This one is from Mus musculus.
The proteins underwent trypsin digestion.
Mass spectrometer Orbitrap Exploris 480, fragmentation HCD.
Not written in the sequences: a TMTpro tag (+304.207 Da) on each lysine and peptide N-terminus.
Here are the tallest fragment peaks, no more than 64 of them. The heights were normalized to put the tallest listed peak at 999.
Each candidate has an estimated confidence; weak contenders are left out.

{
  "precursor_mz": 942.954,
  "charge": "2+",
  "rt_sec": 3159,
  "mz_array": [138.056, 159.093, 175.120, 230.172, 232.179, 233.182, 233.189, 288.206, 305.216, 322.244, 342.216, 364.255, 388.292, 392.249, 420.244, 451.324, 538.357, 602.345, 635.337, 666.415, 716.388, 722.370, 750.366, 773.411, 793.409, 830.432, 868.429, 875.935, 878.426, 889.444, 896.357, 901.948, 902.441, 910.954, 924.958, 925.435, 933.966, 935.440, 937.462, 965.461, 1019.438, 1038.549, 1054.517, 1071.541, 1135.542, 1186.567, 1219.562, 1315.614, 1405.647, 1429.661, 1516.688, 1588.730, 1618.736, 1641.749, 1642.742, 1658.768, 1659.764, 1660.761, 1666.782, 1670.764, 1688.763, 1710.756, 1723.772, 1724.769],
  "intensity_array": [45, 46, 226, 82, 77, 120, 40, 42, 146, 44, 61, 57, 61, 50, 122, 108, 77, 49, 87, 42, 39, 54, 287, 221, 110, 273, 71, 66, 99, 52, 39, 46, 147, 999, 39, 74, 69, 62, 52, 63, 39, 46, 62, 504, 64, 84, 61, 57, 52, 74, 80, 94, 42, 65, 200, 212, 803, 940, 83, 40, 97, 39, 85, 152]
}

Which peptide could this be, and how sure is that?
SNEDQSM(+15.99)GNWQIR
Reliability: 99%

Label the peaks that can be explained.
910.954 p-CH4SO++ | 1071.541 y9-CH4SO+ | 750.366 b4+ | 175.120 y1+ | 773.411 y6+ | 305.216 cleaved tag | 878.426 b5+ | 635.337 b3+ | 1186.567 y10-CH4SO+ | 1429.661 y12-CH4SO+ | 1135.542 y9+ | 965.461 b6+ | 1219.562 b9-CH4SO+ | 1315.614 y11-CH4SO+ | 364.255 a1+ | 722.370 a4+ | 937.462 a6+ | 1405.647 b10-CH4SO+ | 392.249 b1+ | 602.345 y4+ | 159.093 imm. W | 288.206 y2+ | 716.388 y5+

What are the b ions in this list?
b1, b3, b4, b5 and b6.